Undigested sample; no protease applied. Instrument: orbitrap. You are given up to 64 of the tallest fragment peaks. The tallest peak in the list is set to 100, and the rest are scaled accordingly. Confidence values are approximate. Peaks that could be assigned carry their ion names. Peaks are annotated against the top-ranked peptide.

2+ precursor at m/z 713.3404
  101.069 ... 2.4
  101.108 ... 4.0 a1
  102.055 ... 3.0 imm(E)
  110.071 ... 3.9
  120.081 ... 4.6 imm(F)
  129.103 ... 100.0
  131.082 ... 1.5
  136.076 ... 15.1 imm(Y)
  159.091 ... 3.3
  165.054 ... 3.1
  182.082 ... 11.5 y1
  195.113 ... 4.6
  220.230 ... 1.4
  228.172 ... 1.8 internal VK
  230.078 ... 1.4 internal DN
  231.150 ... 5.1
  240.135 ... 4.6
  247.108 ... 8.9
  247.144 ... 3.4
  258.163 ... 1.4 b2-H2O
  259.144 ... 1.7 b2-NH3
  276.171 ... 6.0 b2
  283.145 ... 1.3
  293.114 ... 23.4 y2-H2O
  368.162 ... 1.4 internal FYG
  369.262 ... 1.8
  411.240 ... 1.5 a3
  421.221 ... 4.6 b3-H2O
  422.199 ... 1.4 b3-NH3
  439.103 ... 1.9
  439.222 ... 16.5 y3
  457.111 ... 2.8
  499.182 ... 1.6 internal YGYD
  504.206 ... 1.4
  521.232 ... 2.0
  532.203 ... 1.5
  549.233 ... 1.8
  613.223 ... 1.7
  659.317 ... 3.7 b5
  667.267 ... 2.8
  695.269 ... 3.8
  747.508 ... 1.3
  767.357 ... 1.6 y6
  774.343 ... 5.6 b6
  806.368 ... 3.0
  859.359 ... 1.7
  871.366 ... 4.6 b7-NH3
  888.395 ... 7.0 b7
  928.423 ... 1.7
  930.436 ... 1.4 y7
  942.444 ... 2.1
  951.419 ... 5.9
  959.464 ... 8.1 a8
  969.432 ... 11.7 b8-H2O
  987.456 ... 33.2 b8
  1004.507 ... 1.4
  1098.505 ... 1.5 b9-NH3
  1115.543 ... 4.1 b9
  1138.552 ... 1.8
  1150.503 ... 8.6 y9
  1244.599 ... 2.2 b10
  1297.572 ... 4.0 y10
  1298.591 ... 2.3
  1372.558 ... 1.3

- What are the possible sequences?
  KFYGYDNVKEY
Estimated confidence: high

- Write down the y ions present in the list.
  y1, y3, y6, y7, y9 and y10.

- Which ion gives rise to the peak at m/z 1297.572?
  m/z 1297.572, ion y10, the last 10 residues (FYGYDNVKEY), charge 1+.